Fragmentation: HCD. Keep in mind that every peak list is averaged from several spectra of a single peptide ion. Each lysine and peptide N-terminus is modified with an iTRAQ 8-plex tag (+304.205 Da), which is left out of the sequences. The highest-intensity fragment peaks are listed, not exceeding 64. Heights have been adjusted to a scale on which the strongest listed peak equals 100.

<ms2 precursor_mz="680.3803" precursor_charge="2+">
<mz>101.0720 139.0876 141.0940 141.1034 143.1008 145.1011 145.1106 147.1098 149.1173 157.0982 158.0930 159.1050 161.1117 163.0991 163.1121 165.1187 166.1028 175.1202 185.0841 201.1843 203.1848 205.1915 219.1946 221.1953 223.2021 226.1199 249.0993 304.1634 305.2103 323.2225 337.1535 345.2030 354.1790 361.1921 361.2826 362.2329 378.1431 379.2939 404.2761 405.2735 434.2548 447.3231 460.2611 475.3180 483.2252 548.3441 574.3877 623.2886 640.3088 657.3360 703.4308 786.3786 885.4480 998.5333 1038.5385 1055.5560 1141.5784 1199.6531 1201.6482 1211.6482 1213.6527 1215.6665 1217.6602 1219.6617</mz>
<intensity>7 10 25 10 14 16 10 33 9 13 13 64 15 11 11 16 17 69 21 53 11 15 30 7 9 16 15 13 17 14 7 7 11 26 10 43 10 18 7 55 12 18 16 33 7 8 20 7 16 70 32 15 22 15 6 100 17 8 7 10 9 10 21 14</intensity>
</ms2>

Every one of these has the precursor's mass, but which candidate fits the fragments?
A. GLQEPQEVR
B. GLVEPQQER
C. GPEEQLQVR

Candidate B.

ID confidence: 0.99
Fragment ions: 101.07 (immonium Q) | 158.09 (y1-NH3) | 175.12 (y1) | 304.16 (y2) | 305.21 (intact tag) | 354.18 (internal PQQ) | 362.23 (b1) | 447.32 (a2) | 475.32 (b2) | 483.23 (internal EPQQ) | 574.39 (b3) | 640.31 (y5-NH3) | 657.34 (y5) | 703.43 (b4) | 786.38 (y6) | 885.45 (y7) | 998.53 (y8)